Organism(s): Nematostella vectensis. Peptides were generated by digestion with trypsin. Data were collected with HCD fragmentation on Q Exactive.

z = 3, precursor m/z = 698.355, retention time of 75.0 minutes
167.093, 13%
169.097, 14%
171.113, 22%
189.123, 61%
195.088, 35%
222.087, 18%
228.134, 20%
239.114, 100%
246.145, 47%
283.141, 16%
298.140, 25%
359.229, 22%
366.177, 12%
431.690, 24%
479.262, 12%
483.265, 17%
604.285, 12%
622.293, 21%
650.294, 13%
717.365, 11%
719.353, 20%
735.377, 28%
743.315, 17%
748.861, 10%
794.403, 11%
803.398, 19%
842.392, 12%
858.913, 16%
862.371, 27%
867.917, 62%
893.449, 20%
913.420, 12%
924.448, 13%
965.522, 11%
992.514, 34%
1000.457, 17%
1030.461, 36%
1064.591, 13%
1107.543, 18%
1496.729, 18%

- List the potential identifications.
  THPGQTISAVDKDSPAEIGGL (prob. 99%)

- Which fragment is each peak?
  169.097 -> internal PA, 171.113 -> y_2-H2O, 189.123 -> y_2, 228.134 -> y_3-H2O, 239.114 -> b_2, 246.145 -> y_3, 283.141 -> internal PGQ, 298.140 -> internal PAE, 359.229 -> y_4, 604.285 -> b_6-H2O, 622.293 -> b_6, 717.365 -> b_7-H2O, 719.353 -> b_14²⁺, 735.377 -> b_7, 803.398 -> b_16²⁺, 858.913 -> b_17-H2O²⁺, 867.917 -> b_17²⁺, 893.449 -> b_9, 992.514 -> b_10, 1107.543 -> b_11

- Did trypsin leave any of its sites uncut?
  The peptide has 1, after K12.

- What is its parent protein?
  PDZ domain-containing protein (NEMVEDRAFT_v1g29735, A7S1S4), residues 17 to 37.

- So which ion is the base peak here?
  m/z 239.114 represents b_2, namely the first 2 residues (TH), charge 1+.

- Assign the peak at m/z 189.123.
  m/z 189.123 is due to y_2, that is, the last 2 residues (GL), charge 1+.